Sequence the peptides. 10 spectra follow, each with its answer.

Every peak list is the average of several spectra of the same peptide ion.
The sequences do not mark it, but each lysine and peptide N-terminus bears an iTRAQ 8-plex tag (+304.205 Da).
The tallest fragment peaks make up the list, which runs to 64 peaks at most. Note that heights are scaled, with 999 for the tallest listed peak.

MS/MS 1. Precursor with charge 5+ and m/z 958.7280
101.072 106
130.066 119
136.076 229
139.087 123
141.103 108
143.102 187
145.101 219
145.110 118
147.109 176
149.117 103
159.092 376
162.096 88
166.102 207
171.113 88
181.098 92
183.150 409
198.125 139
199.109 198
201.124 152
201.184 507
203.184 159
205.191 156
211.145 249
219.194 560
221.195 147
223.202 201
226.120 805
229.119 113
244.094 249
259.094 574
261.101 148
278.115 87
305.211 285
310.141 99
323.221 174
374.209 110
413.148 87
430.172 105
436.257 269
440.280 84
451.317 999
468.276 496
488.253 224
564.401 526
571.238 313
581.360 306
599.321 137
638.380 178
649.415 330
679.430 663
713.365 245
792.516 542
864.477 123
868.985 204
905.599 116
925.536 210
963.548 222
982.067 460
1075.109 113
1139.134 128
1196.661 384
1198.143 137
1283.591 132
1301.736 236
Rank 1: YIGPEVPKEDLIWQDPLPQPIYNPTEQDIIDLK [99%]
Modifications: only the fixed ones; Calculated monoisotopic mass: 4788.6034 Da; Bonds covered: 17 of 32; From protein: Catalase-peroxidase (katG, P13029); Residues the ladder does not order: P4-E5, P7-D10, P16-L17, P18-D28
Fragment annotation:
101.072	immonium Q
136.076	immonium Y
159.092	immonium W
171.113	IG internal
181.098	PT-18 internal
183.150	PL-28 internal
198.125	PQ-28 internal
199.109	PT internal
201.124	EV-28 internal
211.145	PL internal
226.120	PQ internal
229.119	EV internal
244.094	QD internal
278.115	YN internal
305.211	whole tag
374.209	PIY internal
430.172	WQD internal
436.257	PLPQ internal
440.280	a1
451.317	y1
468.276	b1
488.253	PIYN internal
564.401	y2
571.238	PTEQD internal
581.360	b2
599.321	PQPIY internal
638.380	b3
679.430	y3
713.365	PQPIYN internal
792.516	y4
864.477	b5
868.985	b10^2
905.599	y5
925.536	b11^2
963.548	b6
982.067	b12^2
1075.109	b13^2
1139.134	b14^2
1196.661	b15^2
1198.143	prec^4
1301.736	b17^2

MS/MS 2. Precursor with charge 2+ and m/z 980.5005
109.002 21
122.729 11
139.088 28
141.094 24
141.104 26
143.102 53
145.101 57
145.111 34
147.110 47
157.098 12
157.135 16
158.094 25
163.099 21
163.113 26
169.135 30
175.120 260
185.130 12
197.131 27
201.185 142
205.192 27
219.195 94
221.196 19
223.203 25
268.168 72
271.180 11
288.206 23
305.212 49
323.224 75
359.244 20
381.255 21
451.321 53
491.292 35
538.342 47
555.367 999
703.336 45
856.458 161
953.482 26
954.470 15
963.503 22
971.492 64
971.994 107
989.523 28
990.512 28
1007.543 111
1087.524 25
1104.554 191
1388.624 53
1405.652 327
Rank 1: WNNNRN(+0.98)GEDPVAIR [99%]
Modifications: deamidation on N6; Calculated monoisotopic mass: 1958.9865 Da; Bonds covered: 7 of 13; From protein: Succinate dehydrogenase flavoprotein subunit (sdhA, P0AC41); Residues the ladder does not order: N2-R5, G7-D9, P10-V11
Fragment annotation:
157.135	AI-28 internal
158.094	y1-17
169.135	PV-28 internal
175.120	y1
185.130	AI internal
197.131	PV internal
268.168	PVA internal
271.180	y2-17
288.206	y2
305.212	whole tag
359.244	y3
381.255	PVAI internal
491.292	b1
538.342	y5-17
555.367	y5
703.336	b9^2
856.458	y8
953.482	y9-18
954.470	y9-17
971.492	y9
971.994	prec-17^2
989.523	b5
990.512	b5 M+1
1087.524	b6-17
1104.554	b6
1388.624	b9-17
1405.652	b9

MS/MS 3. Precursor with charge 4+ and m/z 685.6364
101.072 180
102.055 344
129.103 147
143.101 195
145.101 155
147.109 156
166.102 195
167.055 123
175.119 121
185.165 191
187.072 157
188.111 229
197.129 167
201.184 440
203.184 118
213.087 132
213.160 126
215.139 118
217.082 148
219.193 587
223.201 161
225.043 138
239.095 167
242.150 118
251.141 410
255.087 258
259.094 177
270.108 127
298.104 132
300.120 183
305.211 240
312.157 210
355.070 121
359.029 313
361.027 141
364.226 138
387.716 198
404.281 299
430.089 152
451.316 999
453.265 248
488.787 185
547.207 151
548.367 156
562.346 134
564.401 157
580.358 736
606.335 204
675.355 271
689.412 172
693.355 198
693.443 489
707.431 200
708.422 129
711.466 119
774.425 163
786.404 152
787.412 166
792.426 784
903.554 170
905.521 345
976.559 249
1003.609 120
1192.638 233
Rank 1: VSDSVLASEIQGEAGSLVIEK [99%]
Modifications: only the fixed ones; Calculated monoisotopic mass: 2738.5163 Da; Bonds covered: 10 of 20; From protein: Uncharacterized oxidoreductase YgjR (ygjR, P42599); Residues the ladder does not order: S2-D3, S8-E9, I10-V18
Fragment annotation:
101.072	immonium Q
102.055	immonium E
305.211	whole tag
404.281	b1
451.316	y1
562.346	y2-18
580.358	y2
606.335	b3
675.355	b4-18
693.355	b4
693.443	y3
792.426	b5
905.521	b6
976.559	b7
1192.638	b9

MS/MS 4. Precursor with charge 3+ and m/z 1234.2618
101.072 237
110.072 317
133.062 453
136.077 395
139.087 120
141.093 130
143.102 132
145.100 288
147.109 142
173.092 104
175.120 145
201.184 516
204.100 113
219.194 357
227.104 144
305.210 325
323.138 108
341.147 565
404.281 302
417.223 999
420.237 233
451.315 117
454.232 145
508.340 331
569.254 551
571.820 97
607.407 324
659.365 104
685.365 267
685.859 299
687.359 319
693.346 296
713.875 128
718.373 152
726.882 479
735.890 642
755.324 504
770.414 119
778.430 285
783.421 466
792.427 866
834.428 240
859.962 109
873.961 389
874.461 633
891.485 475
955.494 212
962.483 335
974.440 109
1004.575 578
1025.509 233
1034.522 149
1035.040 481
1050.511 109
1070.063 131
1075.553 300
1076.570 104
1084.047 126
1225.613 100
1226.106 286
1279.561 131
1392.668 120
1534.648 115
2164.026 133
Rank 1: WSDVVIHNNTLYYTGVPENLDADAFEQTAN [90%]
Modifications: only the fixed ones; Calculated monoisotopic mass: 3699.7636 Da; Bonds covered: 12 of 29; From protein: RutC family protein YoaB (yoaB, P0AEB7); Residues the ladder does not order: W1-D3, H7-N9, L11-Y12, T14-G15, P17-T28
Fragment annotation:
101.072	immonium Q
110.072	immonium H
133.062	y1
136.077	immonium Y
204.100	y2
305.210	whole tag
323.138	PEN-18 internal
341.147	PEN internal
454.232	PENL internal
569.254	PENLD internal
685.365	b9^2
685.859	b9^2 M+1
693.346	b3
726.882	b10-18^2
735.890	b10^2
783.421	b11-18^2
792.427	b4
873.961	b12^2
874.461	b12^2 M+1
891.485	b5
955.494	b13^2
1004.575	b6
1025.509	b15-18^2
1034.522	b15^2
1075.553	b16-17^2
1084.047	b16^2
1534.648	y14

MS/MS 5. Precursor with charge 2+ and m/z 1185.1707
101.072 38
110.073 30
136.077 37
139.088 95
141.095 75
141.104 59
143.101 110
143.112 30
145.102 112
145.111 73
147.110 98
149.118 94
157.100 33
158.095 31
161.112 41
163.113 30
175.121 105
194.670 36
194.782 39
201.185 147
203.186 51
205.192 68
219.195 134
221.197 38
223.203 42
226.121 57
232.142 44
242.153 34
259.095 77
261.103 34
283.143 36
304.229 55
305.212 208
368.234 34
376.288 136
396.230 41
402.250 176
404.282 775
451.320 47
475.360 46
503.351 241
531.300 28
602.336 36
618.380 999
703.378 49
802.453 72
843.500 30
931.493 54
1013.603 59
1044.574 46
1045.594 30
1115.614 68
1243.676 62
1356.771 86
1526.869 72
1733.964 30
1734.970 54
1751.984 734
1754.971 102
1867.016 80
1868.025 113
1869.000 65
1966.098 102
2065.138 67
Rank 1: VVDPQGIIQAIEVTAEGIGR [99%]
Modifications: only the fixed ones; Calculated monoisotopic mass: 2368.3269 Da; Bonds covered: 16 of 19; From protein: Alkyl hydroperoxide reductase C (ahpC, P0AE08); Residues the ladder does not order: P4-Q5, G6-I7, G17-I18
Fragment annotation:
101.072	immonium Q
158.095	y1-17
175.121	y1
226.121	PQ internal
232.142	y2
242.153	IQ internal
283.143	PQG internal
305.212	whole tag
376.288	a1
396.230	PQGI internal
402.250	y4
404.282	b1
475.360	a2
503.351	b2
531.300	y5
602.336	y6
618.380	b3
703.378	y7
802.453	y8
843.500	b5
931.493	y9
1013.603	b7
1044.574	y10
1045.594	y10 M+1
1115.614	y11
1243.676	y12
1356.771	y13
1526.869	y15
1733.964	y17-18
1734.970	y17-17
1751.984	y17
1867.016	y18
1868.025	y18 M+1
1869.000	y18 M+2
1966.098	y19

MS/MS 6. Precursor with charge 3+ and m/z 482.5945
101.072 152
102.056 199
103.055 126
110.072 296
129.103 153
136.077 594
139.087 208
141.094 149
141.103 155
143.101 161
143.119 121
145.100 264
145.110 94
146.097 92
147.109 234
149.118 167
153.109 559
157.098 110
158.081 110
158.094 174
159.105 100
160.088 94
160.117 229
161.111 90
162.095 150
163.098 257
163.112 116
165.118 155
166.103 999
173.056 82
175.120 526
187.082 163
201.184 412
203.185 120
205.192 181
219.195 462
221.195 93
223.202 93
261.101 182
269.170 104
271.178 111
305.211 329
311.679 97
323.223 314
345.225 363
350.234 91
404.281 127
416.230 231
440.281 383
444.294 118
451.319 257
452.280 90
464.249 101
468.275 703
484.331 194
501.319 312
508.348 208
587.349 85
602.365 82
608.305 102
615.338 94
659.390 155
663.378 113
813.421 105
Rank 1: YFGDGTGVGLR [99%]
Modifications: only the fixed ones; Calculated monoisotopic mass: 1444.7617 Da; Bonds covered: 8 of 10; From protein: Lysine/arginine/ornithine-binding periplasmic protein (argT, P09551); Residues the ladder does not order: G3-D4, G9-L10
Fragment annotation:
136.077	immonium Y
158.094	y1-17
175.120	y1
271.178	y2-17
305.211	whole tag
345.225	y3
416.230	y9^2
440.281	a1
444.294	y4
468.275	b1
501.319	y5
587.349	a2
602.365	y6
615.338	b2
659.390	y7
813.421	y9-18

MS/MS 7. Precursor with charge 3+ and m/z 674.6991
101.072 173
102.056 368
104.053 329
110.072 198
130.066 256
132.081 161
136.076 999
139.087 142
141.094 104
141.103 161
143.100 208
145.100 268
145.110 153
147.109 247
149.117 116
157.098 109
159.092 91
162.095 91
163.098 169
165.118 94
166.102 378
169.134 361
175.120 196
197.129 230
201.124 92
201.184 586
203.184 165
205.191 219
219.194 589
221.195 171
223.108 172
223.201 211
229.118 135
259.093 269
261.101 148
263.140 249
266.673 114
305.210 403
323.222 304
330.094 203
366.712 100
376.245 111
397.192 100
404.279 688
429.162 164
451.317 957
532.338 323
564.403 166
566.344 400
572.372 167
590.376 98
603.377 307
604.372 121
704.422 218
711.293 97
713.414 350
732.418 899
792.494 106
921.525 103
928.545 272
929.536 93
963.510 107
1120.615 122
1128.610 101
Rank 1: VQAEPVMSYFDK [99%]
Modifications: only the fixed ones; Calculated monoisotopic mass: 2021.0753 Da; Bonds covered: 9 of 11; From protein: Fructoselysine 3-epimerase (frlC, P45541); Residues the ladder does not order: P5-V6, S8-Y9
Fragment annotation:
101.072	immonium Q
102.056	immonium E
104.053	immonium M
136.076	immonium Y
305.210	whole tag
404.279	b1
451.317	y1
532.338	b2
566.344	y2
603.377	b3
604.372	b3 M+1
704.422	a4
713.414	y3
732.418	b4
928.545	b6
929.536	b6 M+1
963.510	y5
1128.610	b8-18

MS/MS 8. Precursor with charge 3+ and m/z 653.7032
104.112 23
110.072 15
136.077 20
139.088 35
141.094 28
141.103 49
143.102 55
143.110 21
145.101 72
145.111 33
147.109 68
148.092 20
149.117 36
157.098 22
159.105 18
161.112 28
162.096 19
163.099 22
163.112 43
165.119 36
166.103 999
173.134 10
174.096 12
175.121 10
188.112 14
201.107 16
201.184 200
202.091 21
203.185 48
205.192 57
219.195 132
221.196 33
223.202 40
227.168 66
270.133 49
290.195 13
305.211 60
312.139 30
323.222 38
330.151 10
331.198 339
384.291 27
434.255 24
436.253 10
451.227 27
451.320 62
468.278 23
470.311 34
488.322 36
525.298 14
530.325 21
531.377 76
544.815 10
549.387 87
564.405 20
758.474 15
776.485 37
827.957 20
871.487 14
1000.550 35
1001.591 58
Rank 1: YGYTGKDDK [90%]
Modifications: only the fixed ones; Calculated monoisotopic mass: 1958.0877 Da; Bonds covered: 3 of 8; From protein: Glycerophosphodiester phosphodiesterase, periplasmic (glpQ, P09394); Residues the ladder does not order: Y3-D8
Fragment annotation:
136.077	immonium Y
305.211	whole tag
451.320	y1
468.278	b1
525.298	b2

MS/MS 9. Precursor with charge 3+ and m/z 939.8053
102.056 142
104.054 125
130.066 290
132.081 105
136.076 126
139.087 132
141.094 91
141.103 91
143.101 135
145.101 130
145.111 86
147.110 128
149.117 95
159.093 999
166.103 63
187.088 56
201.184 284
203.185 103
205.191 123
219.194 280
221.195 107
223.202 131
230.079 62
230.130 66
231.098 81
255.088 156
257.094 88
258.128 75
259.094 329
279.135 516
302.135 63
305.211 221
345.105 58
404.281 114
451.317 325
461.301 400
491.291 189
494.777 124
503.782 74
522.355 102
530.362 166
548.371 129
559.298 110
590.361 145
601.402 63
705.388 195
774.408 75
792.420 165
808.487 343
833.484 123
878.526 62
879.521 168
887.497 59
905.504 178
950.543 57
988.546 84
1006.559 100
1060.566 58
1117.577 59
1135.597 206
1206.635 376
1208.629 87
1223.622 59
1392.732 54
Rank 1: WVDSITEAWAMDNDAPKPY [99%]
Modifications: only the fixed ones; Calculated monoisotopic mass: 2816.3941 Da; Bonds covered: 12 of 18; From protein: Glucose-6-phosphate 1-dehydrogenase (zwf, P0AC53); Residues the ladder does not order: W9-M11, D12-D14, P16-K17, P18-Y19
Fragment annotation:
102.056	immonium E
104.054	immonium M
136.076	immonium Y
159.093	immonium W
230.079	DN internal
230.130	AW-28 internal
231.098	TE internal
258.128	AW internal
279.135	y2
302.135	VDS internal
305.211	whole tag
345.105	DND internal
491.291	b1
530.362	PK internal
590.361	b2
601.402	APK internal
705.388	b3
774.408	b4-18
792.420	b4
808.487	y4
879.521	y5
887.497	b5-18
905.504	b5
988.546	b6-18
1006.559	b6
1117.577	b7-18
1135.597	b7
1206.635	b8
1223.622	y8

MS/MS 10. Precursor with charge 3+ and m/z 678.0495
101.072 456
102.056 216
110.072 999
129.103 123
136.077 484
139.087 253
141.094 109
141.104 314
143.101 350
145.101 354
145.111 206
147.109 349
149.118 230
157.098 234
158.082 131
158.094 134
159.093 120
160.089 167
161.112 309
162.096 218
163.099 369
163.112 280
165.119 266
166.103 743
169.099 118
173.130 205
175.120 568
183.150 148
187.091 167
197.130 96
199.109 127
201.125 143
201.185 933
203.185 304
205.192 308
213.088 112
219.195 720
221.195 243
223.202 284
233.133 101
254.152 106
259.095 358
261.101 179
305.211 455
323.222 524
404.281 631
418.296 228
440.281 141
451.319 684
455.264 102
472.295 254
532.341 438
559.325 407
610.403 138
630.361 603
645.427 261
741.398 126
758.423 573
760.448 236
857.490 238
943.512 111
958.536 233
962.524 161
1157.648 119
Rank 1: VQLN(+0.98)GSGLTVQASPLSR [99%]
Modifications: deamidation on N4; Calculated monoisotopic mass: 2031.1267 Da; Bonds covered: 11 of 16; From protein: Lipophilic envelope-spanning tunnel protein B (letB, P76272); Residues the ladder does not order: G5-L8, P14-S16
Fragment annotation:
101.072	immonium Q
158.094	y1-17
175.120	y1
305.211	whole tag
404.281	b1
455.264	y4-17
472.295	y4
532.341	b2
559.325	y5
630.361	y6
645.427	b3
741.398	y7-17
758.423	y7
760.448	b4
857.490	y8
943.512	b7-18
958.536	y9
1157.648	b9-18

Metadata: Sample species: Escherichia coli. Peptide fragmentation: HCD.